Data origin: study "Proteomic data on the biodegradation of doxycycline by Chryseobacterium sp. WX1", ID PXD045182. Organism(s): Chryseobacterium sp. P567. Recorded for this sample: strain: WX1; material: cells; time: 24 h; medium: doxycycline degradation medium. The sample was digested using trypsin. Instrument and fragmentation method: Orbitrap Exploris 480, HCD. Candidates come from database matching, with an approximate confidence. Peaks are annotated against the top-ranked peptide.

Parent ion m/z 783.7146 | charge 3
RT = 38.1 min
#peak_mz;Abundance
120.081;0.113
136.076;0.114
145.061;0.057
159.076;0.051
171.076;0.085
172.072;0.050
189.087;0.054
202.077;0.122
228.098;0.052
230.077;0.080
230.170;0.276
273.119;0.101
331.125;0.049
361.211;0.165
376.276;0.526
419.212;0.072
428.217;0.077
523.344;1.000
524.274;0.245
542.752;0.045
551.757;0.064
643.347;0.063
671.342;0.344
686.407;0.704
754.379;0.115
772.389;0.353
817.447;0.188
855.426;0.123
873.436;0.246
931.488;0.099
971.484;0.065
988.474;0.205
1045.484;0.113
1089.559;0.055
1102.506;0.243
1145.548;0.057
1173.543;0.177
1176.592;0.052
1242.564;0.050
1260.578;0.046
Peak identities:
376.276  y1 +K(+229.16)
523.344  y2 +F
686.407  y3 +Y
817.447  y4 +M
931.488  y5 +N
1089.559  y7 +TG
1176.592  y8 +S
361.211  b1 +(+229.16)-M
524.274  b2 +Y
671.342  b3 +F
772.389  b4 +T
873.436  b5 +T
1045.484  b7 +N(+0.98)G
1102.506  b8 +G
1173.543  b9 +A
1260.578  b10 +S
971.484  y6-NH3
754.379  b4-H2O
855.426  b5-H2O
1242.564  b10-H2O
643.347  a3
1145.548  a9
159.076  internal AS
171.076  internal ST-H2O
172.072  internal GN
189.087  internal ST
230.077  internal N(+0.98)GG
273.119  internal TGN
331.125  internal TN(+0.98)GG
120.081  imm F
136.076  imm Y
230.170  cleaved tag
Interpretation: (+229.16)-MYFTTN(+0.98)GGASTGNMYFK(+229.16)
Assignment confidence: 99%
Alternatives: nothing close
PTMs: a TMT 6/10/11-plex tag on the N-terminus, deamidation on N6 and a TMT 6/10/11-plex tag on K17; Calculated mass: 2348.1223 Da; Bonds covered: 14 of 16; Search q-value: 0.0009; Protein: T9SS type A sorting domain-containing protein (EU348_08870, A0A411DLN1); Protein positions: 312-328; Measured neutral mass: 2348.122 Da